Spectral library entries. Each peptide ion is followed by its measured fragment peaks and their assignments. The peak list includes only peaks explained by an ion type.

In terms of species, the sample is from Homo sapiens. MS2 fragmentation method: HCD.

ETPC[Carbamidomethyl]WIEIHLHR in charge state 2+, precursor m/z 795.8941
110.0712	39 "Imm-H"
133.0427	4 "Imm-C(cam)"
159.0911	16 "Imm-W"
175.1185	61 "y1"
203.1021	19 "a2"
213.0861	14 "b2-H2O"
230.0952	40 "internal PC[Carbamidomethyl]-CO"
258.0897	100 "internal PC[Carbamidomethyl]"
312.1766	39 "y2"
319.1225	7 "internal C[Carbamidomethyl]W-CO"
347.1154	11 "internal C[Carbamidomethyl]W"
425.2602	28 "y3"
444.1682	43 "internal PC[Carbamidomethyl]W"
470.1680	4 "b4-H2O"
552.3040	9 "y8++"
557.2496	13 "internal PC[Carbamidomethyl]WI"
562.3191	69 "y4"
623.3126	10 "y9-H2O++"
632.3233	21 "y9++"
671.8433	4 "y10-H2O++"
675.4033	55 "y5"
680.8488	85 "y10++"
786.8925	4 "precursor-H2O++"
804.4451	93 "y6"
917.5287	74 "y7"
1103.6060	77 "y8"
1263.6320	25 "y9"
1360.6969	30 "y10"
Estimated confidence: 0.99